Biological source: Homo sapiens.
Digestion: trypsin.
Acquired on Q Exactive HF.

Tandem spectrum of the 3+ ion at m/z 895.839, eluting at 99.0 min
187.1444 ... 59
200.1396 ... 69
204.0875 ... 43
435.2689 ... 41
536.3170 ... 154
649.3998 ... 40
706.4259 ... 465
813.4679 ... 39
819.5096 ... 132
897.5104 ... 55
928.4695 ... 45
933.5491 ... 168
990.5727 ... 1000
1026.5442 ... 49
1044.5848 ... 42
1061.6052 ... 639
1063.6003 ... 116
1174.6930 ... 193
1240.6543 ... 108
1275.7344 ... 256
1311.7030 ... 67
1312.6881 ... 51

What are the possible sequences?
AKSPPTMVDSLLAVTLAGNLGLTFLR [near certain, 99%]

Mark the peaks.
200.14  b(2)
435.27  y(3)
536.32  y(4)
649.40  y(5)
706.43  y(6)
819.51  y(7)
933.55  y(8)
990.57  y(9)
1044.58  y(10)-NH3
1061.61  y(10)
1174.69  y(11)
1240.65  b(12)
1275.73  y(12)
1311.70  b(13)

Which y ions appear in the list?
y3, y4, y5, y6, y7, y8, y9, y10, y11 and y12.

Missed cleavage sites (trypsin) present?
1 missed, following K2.

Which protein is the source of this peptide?
N-acetylmuramoyl-L-alanine amidase (PGLYRP2, Q96PD5), residues 208 to 233.

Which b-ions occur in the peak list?
b2, b12 and b13.